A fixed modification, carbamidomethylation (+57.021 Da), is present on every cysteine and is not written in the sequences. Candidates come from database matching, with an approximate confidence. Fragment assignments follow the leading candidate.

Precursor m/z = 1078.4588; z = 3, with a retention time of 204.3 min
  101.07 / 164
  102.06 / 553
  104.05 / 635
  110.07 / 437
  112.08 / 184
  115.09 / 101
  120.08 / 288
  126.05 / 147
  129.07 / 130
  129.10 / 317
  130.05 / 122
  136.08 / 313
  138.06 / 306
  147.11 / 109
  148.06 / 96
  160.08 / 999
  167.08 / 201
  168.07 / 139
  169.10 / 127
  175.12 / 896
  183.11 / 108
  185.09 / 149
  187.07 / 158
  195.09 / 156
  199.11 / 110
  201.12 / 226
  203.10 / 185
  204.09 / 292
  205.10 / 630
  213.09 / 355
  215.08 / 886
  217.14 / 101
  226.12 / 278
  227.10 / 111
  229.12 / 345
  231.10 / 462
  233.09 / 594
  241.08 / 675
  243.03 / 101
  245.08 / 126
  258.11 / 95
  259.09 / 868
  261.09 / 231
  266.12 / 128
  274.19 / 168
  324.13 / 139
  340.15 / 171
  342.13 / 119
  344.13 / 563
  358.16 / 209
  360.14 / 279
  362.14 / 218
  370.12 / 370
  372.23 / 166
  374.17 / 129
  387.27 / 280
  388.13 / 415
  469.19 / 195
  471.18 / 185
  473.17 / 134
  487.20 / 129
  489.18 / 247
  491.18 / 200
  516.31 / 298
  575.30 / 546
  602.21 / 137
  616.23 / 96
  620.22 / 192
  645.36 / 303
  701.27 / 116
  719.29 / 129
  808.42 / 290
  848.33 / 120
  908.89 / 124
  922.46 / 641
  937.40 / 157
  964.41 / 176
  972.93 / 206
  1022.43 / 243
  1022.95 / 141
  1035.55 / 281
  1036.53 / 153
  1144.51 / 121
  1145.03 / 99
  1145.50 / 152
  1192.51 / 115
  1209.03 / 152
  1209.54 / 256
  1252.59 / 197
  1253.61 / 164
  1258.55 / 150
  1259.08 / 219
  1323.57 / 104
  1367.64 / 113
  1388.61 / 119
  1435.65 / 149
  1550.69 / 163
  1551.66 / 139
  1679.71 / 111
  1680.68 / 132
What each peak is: 175.12 y1 +R; 274.19 y2 +V; 387.27 y3 +L; 516.31 y4 +E; 645.36 y5 +E; 808.42 y6 +Y; 922.46 y7 +N; 1035.55 y8 +I; 1252.59 y10 +GC; 1551.66 y26^2; 233.09 b2 +MT; 362.14 b3 +E; 491.18 b4 +E; 620.22 b5 +E; 719.29 b6 +V; 848.33 b7 +E; 1435.65 y12-98; 1550.69 y13-98; 908.89 y15-98^2; 972.93 y17-98^2; 215.08 b2-18; 344.13 b3-18; 473.17 b4-18; 602.21 b5-18; 701.27 b6-18; 205.10 a2; 266.12 internal AGH; 340.15 internal EEV-18; 342.13 internal TEE-18; 358.16 internal EEV; 360.14 internal TEE; 370.12 internal EEE-18; 374.17 internal EML; 388.13 internal EEE; 487.20 internal EEEV; 489.18 internal TEEE; 102.06 immonium E; 104.05 immonium M; 110.07 immonium H; 136.08 immonium Y
Peptide matches:
* MTEEEVEMLVAGHEDS[+79.9663]NGCINYEELVR, almost certain, 99%
Molecular formula: C130H206N35O53PS3; Intensity explained: 49%; Cleavages seen: 16 of 26; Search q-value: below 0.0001; Source protein: Isoform Smooth muscle of Myosin light polypeptide 6 (MYL6, P60660-2); Species: Homo sapiens

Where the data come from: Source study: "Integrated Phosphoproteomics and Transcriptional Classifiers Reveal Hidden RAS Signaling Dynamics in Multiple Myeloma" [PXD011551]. Sampled organism(s): Homo sapiens. The proteins underwent trypsin digestion. Acquired on Q Exactive Plus with HCD.